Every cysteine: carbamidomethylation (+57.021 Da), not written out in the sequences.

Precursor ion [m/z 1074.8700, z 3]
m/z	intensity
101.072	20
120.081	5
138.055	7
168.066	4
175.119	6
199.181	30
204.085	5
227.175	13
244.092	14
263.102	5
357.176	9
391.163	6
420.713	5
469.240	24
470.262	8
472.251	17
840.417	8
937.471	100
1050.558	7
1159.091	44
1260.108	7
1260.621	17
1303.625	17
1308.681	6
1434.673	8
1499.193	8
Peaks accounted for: immonium Q at 101.072, immonium F at 120.081, y1 at 175.119, a2 at 199.181, b2 at 227.175, internal QD at 244.092, internal DF at 263.102, internal LQD at 357.176, internal QDF at 391.163, y8++ at 420.713, y9++ at 469.240, b4 at 470.262, y4 at 472.251, y8 at 840.417, y9 at 937.471, y10 at 1050.558, y22++ at 1159.091, y24++ at 1260.108, y25++ at 1303.625, y27++ at 1434.673
Proposed peptides:
- ILQDFSSDPSSNLSSHSLEKLPPAAEPAER (confidence 0.90)
Theoretical neutral mass: 3221.5841 Da
Precursor error: +1.3 ppm
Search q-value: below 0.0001
Protein match: Extracellular serine/threonine protein kinase FAM20C (FAM20C, Q8IXL6)
Location: 90-119
Residues whose order the peaks leave open: S7-D8, P9-K20, P23-E26, P27-E29

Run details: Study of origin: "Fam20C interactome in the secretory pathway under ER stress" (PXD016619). Species sampled: Homo sapiens. The sample: strain: HepG2; material: cells; genotype: FLAG-tagged Fam20C overexpression; extract: anti-FLAG immunoprecipitation, in-gel digest. The digestion used trypsin. Note that the data were acquired on Q Exactive with HCD fragmentation.